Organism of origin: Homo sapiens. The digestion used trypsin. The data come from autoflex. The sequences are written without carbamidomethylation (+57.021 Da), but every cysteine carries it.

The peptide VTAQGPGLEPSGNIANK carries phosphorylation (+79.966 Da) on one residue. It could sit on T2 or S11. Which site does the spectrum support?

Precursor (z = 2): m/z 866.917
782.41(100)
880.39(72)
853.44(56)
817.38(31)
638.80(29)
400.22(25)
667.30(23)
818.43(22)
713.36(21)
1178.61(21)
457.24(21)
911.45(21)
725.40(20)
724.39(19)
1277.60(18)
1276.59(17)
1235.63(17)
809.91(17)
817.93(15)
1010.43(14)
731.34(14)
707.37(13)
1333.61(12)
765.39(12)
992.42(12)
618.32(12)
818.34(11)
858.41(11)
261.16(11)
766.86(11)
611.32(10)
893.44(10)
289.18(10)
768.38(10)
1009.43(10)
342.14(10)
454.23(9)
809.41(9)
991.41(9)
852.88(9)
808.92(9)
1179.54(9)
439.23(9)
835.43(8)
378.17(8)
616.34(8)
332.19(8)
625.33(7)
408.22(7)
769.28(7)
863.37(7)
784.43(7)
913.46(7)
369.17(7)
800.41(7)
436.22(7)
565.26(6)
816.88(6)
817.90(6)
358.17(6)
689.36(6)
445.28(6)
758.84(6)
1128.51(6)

y12++ at 638.80, b9 at 853.44 and y8 at 880.39 will fit S11 but will not fit T2. The peptide is VTAQGPGLEPS[Phospho]GNIANK; the site is S11.

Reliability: 0.99
Assigned peaks: 782.41 y8-H3PO4, 880.39 y8, 853.44 b9, 817.38 y16++, 638.80 y12++, 400.22 b4, 667.30 y13++, 818.43 p-H3PO4++ isotope, 1178.61 y12-H3PO4, 457.24 b5, 911.45 y9-H3PO4, 724.39 b8, 1276.59 y12, 1235.63 y13-H3PO4, 817.93 p-H3PO4++, 731.34 y14++, 707.37 b8-NH3, 1333.61 y13, 618.32 y13-H3PO4++, 858.41 p-NH3++, 261.16 y2, 766.86 y15++, 611.32 b7, 768.38 y16-H3PO4++, 1009.43 y9, 991.41 y9-H2O, 1179.54 y11, 439.23 b5-H2O, 835.43 b9-H2O, 616.34 y6, 332.19 y3, 863.37 y8-NH3, 445.28 y4